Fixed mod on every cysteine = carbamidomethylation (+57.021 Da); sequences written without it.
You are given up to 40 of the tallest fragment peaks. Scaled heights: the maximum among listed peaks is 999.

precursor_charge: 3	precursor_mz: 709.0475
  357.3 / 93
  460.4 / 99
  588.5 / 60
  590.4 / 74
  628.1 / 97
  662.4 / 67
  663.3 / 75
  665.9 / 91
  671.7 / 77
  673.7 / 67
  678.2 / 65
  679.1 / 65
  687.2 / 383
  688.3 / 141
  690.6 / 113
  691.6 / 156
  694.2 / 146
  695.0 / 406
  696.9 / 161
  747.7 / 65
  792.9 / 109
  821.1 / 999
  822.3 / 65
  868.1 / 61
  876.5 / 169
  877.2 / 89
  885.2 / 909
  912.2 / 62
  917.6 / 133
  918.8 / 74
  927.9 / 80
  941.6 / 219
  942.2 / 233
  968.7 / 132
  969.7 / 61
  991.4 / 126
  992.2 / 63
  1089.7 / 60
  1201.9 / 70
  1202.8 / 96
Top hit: (carb)-SLLQGMEMVHRQLVEALK (confidence 0.35) / none of these (confidence 0.65)
Measured neutral mass: 2124.121 Da
Assignments: y14++ 821.1 | y15++ 885.2 | y16++ 941.6 | y13++ 792.9 | y4 460.4 | y16+++ 628.1 | b3 357.3 | y17+++ 665.9 | b11++ 663.3 | y15+++ 590.4 | y11++ 662.4

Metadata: The origin of the sample is Bacillus subtilis subsp. subtilis str. 168. Conditions of this sample: strain: 168 trp+; material: cells; extract: Lys-C digest; method: LTQ Orbitrap Elite, CID. For these spectra the fragmentation method was CID. Low-resolution MS/MS; allow 0.5 m/z on fragment masses.